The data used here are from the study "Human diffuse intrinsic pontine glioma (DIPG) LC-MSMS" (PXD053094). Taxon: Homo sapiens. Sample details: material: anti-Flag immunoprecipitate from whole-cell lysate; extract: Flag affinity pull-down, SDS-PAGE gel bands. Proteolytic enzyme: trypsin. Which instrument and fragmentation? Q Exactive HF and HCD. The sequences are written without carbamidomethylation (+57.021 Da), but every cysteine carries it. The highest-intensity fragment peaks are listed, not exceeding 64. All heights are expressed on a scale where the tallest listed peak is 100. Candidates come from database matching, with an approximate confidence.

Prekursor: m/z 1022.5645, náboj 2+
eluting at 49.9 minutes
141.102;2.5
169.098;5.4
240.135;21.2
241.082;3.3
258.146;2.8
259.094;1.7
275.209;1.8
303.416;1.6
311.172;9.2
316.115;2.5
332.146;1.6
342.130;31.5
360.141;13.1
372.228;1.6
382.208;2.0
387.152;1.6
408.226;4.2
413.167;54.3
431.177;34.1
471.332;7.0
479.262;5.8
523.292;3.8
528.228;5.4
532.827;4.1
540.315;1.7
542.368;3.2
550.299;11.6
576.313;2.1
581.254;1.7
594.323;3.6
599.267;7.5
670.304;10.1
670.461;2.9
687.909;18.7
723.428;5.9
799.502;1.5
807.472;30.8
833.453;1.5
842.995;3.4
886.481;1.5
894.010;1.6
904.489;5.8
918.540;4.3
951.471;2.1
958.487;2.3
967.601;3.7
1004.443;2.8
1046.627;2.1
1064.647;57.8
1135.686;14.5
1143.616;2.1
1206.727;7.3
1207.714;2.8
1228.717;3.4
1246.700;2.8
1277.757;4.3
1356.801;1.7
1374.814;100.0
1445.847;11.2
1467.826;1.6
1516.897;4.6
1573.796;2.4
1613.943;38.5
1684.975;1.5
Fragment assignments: 141.102 [int(AP-CO)] | 169.098 [int(AP)] | 240.135 [int(APA)] | 241.082 [b2-H2O] | 258.146 [int(EK)] | 259.094 [b2] | 275.209 [y2] | 311.172 [int(APAA)] | 332.146 [a3] | 342.130 [b3-H2O] | 360.141 [b3] | 408.226 [int(PAAPA)] | 413.167 [b4-H2O] | 431.177 [b4] | 471.332 [y4] | 479.262 [int(PAAPAA)] | 523.292 [int(PPAEK)] | 528.228 [b5] | 532.827 [y10 2+] | 542.368 [y5] | 581.254 [b6-H2O] | 594.323 [int(PPAEKA)] | 599.267 [b6] | 670.304 [b7] | 670.461 [y6] | 687.909 [y14 2+] | 723.428 [y15 2+] | 799.502 [y7] | 807.472 [y17 2+] | 842.995 [y18 2+] | 967.601 [y9] | 1046.627 [y10-H2O] | 1064.647 [y10] | 1135.686 [y11] | 1206.727 [y12] | 1277.757 [y13] | 1356.801 [y14-H2O] | 1374.814 [y14] | 1445.847 [y15] | 1516.897 [y16] | 1573.796 [b17] | 1613.943 [y17] | 1684.975 [y18]
Peptide: (+42.01)-SETAPAAPAAAPPAEKAPVKK - confident
Precursor error: +7.0 ppm
Intensity explained: 90%
From protein: Histone H1.2 (H1-2, P16403)
Species: Homo sapiens
Precursor neutral mass: 2043.114 Da
Residues the ladder does not order: S1-E2, P13-A14, P18-V19